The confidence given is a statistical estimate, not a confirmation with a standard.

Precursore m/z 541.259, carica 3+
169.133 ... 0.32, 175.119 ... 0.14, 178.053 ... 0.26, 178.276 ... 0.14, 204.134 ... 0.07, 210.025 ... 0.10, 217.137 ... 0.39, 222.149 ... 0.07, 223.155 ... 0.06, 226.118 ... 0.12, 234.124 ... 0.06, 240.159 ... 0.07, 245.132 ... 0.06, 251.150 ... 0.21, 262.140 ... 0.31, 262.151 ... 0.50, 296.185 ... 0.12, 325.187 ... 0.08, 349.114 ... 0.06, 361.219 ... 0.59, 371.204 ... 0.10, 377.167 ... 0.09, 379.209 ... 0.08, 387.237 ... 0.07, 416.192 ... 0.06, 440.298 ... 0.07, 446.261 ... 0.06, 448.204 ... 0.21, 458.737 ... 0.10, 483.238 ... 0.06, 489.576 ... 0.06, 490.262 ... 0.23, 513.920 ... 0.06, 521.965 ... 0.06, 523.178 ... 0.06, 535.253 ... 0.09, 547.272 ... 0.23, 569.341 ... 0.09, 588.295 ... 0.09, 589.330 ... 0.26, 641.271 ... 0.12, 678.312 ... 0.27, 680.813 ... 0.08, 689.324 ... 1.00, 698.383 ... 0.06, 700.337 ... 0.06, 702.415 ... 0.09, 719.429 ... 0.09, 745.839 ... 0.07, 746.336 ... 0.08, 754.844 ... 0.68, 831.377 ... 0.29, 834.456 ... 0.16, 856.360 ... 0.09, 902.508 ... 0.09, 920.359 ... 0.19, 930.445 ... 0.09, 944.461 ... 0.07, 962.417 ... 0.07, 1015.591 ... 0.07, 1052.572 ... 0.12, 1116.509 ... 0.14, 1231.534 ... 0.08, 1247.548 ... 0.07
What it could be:
1. IMSDRNNLMVADDK - almost certain, 99%
Modified residues: none; Molecular formula: C65H112N20O24S2; Monoisotopic mass: 1620.7600 Da; Intensity explained: 40%; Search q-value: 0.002; Protein: DNA replication licensing factor MCM3 (MCM3, P24279); Residues: 954-967; Protein's organism: Saccharomyces cerevisiae
Assigned peaks: a2+ 217.14, b2+ 245.13, y2+ 262.14, y3+ 377.17, b7++ 416.19, y4+ 448.20, p-H2O+++ 535.25, y5+ 547.27, y10++ 588.30, y6+ 678.31, y12++ 689.32, y13-H2O++ 745.84, y13-NH3++ 746.34, y13++ 754.84, b7+ 831.38, b8+ 944.46

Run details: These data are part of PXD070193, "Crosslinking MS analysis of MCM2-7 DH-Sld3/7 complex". Biological source: Saccharomyces cerevisiae. Digestion was done with trypsin. Instrument of acquisition: Orbitrap Fusion Lumos.